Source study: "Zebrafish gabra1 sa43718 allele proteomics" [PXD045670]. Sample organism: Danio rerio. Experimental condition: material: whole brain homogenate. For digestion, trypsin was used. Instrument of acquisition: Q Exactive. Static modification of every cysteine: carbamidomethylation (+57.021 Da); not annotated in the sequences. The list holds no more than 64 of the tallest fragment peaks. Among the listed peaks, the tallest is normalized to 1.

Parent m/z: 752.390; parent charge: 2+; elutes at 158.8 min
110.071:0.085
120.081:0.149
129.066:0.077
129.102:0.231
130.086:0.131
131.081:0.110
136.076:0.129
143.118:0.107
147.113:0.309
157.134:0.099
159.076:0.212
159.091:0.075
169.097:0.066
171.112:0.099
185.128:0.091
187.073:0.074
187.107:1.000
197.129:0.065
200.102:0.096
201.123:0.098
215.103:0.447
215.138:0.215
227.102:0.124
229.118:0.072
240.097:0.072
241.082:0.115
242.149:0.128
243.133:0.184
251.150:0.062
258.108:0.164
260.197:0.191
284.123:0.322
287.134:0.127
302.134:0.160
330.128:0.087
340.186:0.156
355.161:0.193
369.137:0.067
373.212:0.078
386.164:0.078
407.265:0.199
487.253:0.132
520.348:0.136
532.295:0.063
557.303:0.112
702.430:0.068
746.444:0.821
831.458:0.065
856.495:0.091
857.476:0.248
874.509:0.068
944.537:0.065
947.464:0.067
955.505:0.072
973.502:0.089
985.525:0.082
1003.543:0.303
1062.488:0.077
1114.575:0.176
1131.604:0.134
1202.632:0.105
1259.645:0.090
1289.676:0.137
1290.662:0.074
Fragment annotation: 120.08 (imm. F), 129.10 (y1-H2O), 130.09 (y1-NH3), 131.08 (int SA-CO), 147.11 (y1), 159.08 (int SA), 187.11 (a2), 200.10 (int AQ), 215.10 (b2), 215.14 (int EL-CO), 227.10 (int PE), 240.10 (int QE-H2O), 243.13 (int EL), 258.11 (int QE), 260.20 (y2), 284.12 (b3-H2O), 287.13 (int SAQ), 302.13 (b3), 340.19 (int PEL), 355.16 (b4-H2O), 386.16 (int QEQ), 407.27 (y3), 487.25 (int PELF), 520.35 (y4), 557.30 (y9-H2O(2+)), 746.44 (y6), 856.50 (y7-H2O), 857.48 (y7-NH3), 874.51 (y7), 985.53 (y8-H2O), 1003.54 (y8), 1114.58 (y9-NH3), 1131.60 (y9), 1202.63 (y10), 1289.68 (y11)
Peptide call: DVSAQEQPELFLK
Conf.: very high
Mods: none | Calculated mass: 1502.7617 Da | Explained intensity: 76% | Measured neutral mass: 1502.765 Da | Order not fixed by the main ion series: D1-V2, P8-E9